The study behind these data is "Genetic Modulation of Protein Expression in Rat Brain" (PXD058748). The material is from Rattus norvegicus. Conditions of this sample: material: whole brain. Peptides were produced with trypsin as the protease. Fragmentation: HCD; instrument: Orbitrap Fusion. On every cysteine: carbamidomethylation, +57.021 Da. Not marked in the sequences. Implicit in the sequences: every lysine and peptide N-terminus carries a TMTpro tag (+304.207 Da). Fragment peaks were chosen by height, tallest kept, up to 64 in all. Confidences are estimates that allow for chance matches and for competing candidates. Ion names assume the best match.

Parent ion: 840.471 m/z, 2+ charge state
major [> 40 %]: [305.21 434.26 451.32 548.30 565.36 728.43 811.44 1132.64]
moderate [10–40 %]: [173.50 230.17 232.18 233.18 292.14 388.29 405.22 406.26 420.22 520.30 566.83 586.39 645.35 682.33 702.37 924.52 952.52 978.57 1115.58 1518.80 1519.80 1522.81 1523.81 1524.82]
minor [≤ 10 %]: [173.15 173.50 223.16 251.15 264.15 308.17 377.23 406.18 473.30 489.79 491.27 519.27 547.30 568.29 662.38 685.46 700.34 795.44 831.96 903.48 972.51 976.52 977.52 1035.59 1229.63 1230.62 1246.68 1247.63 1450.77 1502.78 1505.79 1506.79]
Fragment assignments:
451.32  y1
565.36  y2
728.43  y3
978.57  y5
489.79  y5++
1035.59  y6
1132.64  y7
566.83  y7++
1246.68  y8
434.26  b1
548.30  b2
645.35  b3
702.37  b4
420.22  b5++
952.52  b6
1115.58  b7
1229.63  b8
406.26  a1
520.30  a2
924.52  a6
831.96  prec-NH3++
223.16  int HI-CO
251.15  int HI
292.14  int PGH
308.17  int GHI
405.22  int PGHI
406.18  int NPGH
568.29  int PGHIY
682.33  int PGHIYN
305.21  tag ion
Candidates, best first: {"ENPGHIYNK": "firm, 99%"}
Modifications: only the fixed ones | Chemical formula: C63[13C]14H120N16[15N]4O21 | Explained intensity: 66% | Bonds covered: 8 of 8 | Protein: TMEM9 domain family, member B (Tmem9b, D3ZW49) | Residues: 52-60 | Precursor neutral mass: 1678.927 Da | Residues whose order the peaks leave open: none